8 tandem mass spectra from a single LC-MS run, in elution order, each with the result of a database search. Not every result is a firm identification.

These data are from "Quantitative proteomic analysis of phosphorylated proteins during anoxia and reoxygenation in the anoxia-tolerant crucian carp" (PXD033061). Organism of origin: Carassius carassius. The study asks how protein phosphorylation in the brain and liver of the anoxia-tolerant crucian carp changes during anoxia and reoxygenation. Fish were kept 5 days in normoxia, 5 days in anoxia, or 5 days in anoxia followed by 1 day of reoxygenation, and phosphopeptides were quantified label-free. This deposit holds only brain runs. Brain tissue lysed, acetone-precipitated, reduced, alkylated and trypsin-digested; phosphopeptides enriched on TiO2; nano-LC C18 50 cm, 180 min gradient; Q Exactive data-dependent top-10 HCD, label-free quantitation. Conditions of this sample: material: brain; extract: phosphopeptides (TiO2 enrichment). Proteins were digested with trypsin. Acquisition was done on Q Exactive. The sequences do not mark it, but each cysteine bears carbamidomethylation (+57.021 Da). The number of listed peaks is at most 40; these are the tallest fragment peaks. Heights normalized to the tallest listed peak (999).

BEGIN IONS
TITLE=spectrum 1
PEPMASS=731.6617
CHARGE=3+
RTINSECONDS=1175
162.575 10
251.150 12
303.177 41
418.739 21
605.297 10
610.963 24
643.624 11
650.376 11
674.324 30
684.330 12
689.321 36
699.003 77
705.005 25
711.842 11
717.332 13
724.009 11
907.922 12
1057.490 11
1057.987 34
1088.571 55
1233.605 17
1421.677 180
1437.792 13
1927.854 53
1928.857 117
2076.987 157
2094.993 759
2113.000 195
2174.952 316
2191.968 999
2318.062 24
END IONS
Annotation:
ion	m/z
y7	689.321
y13	1421.677
y17	1928.857
y17³⁺	643.624
b5	605.297
b6-H3PO4	674.324
parent-H3PO4³⁺	699.003
Likeliest peptide: YTPSRS(ph)PQTYSRPGSESGR (prob. 50%)

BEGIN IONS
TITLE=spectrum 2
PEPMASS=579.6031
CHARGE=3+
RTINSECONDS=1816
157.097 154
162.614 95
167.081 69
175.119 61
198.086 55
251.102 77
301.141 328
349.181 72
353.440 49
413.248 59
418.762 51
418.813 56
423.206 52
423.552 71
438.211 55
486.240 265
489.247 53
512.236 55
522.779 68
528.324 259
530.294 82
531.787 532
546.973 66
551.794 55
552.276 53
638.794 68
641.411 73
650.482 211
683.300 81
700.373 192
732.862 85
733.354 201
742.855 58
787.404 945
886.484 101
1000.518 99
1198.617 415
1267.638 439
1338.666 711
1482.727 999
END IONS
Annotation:
ion	m/z
y1 +R	175.119
y3 +SS	349.181
y4 +H	486.240
y6 +TL	700.373
y7 +S	787.404
y9 +NV	1000.518
y11 +PT	1198.617
b2 +GV	157.097
y12-H3PO4	1267.638
y13-H3PO4	1338.666
y15-H3PO4	1482.727
b16-H3PO4²⁺	732.862
Likeliest peptide: GVGSAS(ph)PTNVSTLHSSR (prob. 85%); else GVGS(ph)ASPTNVSTLHSSR (prob. 10%)
Molecular formula: C67H114N23O29P
Error: -0.9 ppm
Bond coverage: 8 of 16

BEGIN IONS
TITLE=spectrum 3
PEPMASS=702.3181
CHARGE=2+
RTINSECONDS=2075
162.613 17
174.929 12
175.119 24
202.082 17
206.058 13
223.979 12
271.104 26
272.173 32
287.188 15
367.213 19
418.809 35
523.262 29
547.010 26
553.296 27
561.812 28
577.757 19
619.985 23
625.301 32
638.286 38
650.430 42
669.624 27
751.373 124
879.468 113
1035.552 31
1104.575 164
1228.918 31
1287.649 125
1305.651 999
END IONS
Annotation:
ion	m/z
y1 +R	175.119
y4 +NYA	523.262
y5 +D	638.286
y6 +L	751.373
y7 +K	879.468
y9 +GV	1035.552
b2 +SN	202.082
y10-H3PO4	1104.575
b3-H3PO4	271.104
Likeliest peptide: SNS(ph)GVKLDNYAR (prob. 95%)
Molecular formula: C55H91N18O23P
Error: -1.8 ppm
Bond coverage: 7 of 11

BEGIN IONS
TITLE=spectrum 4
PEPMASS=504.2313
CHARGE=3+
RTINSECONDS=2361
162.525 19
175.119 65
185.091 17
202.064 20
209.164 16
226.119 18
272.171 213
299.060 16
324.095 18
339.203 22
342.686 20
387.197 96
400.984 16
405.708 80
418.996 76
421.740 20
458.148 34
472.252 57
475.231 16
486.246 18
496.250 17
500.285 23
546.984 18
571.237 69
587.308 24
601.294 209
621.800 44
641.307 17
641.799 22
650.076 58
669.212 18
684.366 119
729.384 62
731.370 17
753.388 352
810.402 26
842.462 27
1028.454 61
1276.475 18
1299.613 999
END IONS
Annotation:
ion	m/z
y1 +R	175.119
y2 +P	272.171
y4 +AE	472.252
y5 +E	601.294
y6 +K	729.384
y7²⁺ +L	421.740
b6	669.212
y11-H3PO4²⁺	621.800
y12-H3PO4	1299.613
b6-H3PO4	571.237
Likeliest peptide: IGS(ph)SEDLKEAEPR (prob. 50%); else IGSS(ph)EDLKEAEPR (prob. 45%)

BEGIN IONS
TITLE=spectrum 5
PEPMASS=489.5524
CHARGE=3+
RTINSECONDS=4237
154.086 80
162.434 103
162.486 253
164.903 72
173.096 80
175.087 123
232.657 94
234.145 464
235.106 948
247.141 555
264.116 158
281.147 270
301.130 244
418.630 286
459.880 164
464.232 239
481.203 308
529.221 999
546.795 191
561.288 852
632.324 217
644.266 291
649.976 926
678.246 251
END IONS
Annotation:
ion	m/z
y2 +SK	234.145
y4 +TE	464.232
y5 +P	561.288
y5²⁺	281.147
b5	678.246
a2	235.106
HDLD internal	481.203
Likeliest peptide: DFYHDLDPTESK (prob. 90%)
Molecular formula: C65H91N15O24
Error: -0.5 ppm
Bond coverage: 4 of 11

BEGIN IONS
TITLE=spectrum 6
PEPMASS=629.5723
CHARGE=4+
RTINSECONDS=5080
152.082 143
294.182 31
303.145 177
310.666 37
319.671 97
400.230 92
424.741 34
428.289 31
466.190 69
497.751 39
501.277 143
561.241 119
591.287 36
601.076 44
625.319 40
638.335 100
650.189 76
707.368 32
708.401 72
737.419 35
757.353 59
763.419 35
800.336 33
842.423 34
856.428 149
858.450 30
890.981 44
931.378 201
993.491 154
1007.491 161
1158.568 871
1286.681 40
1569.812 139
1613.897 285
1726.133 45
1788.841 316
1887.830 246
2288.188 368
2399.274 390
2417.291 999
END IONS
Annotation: nothing assigned
Likeliest peptide: no confident match

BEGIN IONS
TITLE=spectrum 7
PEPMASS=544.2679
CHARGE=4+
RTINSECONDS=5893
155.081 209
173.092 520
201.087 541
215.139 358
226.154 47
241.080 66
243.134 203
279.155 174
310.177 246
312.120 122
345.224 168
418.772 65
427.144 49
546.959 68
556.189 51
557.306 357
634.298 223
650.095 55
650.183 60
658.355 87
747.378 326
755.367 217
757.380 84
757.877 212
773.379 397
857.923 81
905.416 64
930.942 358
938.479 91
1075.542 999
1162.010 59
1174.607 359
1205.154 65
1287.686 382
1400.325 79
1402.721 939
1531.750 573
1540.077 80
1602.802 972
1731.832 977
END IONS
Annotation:
ion	m/z
y2 +YK	310.177
y7	938.479
y8 +H	1075.542
y9 +V	1174.607
y10 +L	1287.686
y11 +D	1402.721
y12 +E	1531.750
y13 +A	1602.802
y14 +E	1731.832
y15²⁺ +E	930.942
b2 +AE	201.087
y12-H2O²⁺	757.380
y12-NH3²⁺	757.877
y14-NH3²⁺	857.923
a2	173.092
EL-CO internal	215.139
EL internal	243.134
Likeliest peptide: AELEEAEDLVHEEELKYK (prob. 99%)
Molecular formula: C95H148N22O36
Error: -0.1 ppm
Bond coverage: 11 of 17

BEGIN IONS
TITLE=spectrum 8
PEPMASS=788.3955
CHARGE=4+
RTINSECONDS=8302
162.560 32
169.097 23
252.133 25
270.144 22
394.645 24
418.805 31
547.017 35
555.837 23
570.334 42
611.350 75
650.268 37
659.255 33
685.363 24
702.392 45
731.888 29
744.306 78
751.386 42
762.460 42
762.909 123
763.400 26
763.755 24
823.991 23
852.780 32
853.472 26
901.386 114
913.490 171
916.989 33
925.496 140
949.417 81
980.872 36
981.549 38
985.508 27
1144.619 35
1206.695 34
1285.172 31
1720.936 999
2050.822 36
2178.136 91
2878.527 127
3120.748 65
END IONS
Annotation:
ion	m/z
y5	570.334
y6 +D	685.363
y13²⁺	762.909
y15 +PV	1720.936
y16²⁺ +E	925.496
y19 +NTI	2178.136
y24³⁺	913.490
y16-NH3²⁺	916.989
AP internal	169.097
Likeliest peptide: SSS(ph)APNVHINTIEPVNIDDLIRDQGLPR (prob. 35%); else S(ph)SSAPNVHINTIEPVNIDDLIRDQGLPR (prob. 30%); else SS(ph)SAPNVHINTIEPVNIDDLIRDQGLPR (prob. 25%)